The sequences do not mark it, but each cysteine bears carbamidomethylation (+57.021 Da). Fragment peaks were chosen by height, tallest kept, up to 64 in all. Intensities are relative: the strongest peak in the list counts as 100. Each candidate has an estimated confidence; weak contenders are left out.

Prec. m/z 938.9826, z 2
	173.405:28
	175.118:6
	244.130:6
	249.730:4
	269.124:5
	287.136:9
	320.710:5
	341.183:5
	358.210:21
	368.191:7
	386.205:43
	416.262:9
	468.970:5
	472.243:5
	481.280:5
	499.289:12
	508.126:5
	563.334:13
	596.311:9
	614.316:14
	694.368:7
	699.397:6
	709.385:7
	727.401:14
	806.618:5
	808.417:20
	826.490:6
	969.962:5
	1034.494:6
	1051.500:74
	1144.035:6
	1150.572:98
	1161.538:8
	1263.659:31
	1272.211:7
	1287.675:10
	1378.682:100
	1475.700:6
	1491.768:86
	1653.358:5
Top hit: AASGVIDIVNENMFGALR
ID confidence: 99%
Modifications: none
Theoretical neutral mass: 1875.9513 Da
Matched intensity: 83%
Cleavages seen: 11 of 17
Identified fragments:
175.118  y1
244.130  int SGV
269.124  b4-H2O
287.136  b4
358.210  a5
368.191  b5-H2O
386.205  b5
416.262  y4
481.280  b6-H2O
499.289  b6
563.334  y5
596.311  b7-H2O
614.316  b7
694.368  y6
709.385  b8-H2O
727.401  b8
808.417  y7
1051.500  y9
1150.572  y10
1263.659  y11
1378.682  y12
1491.768  y13

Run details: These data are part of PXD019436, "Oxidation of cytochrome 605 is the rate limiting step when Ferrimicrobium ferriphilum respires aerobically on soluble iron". The biological material was derived from Ferrimicrobium acidiphilum DSM 19497. Proteins were digested with trypsin. MS instrument: Orbitrap Fusion | fragmentation: HCD.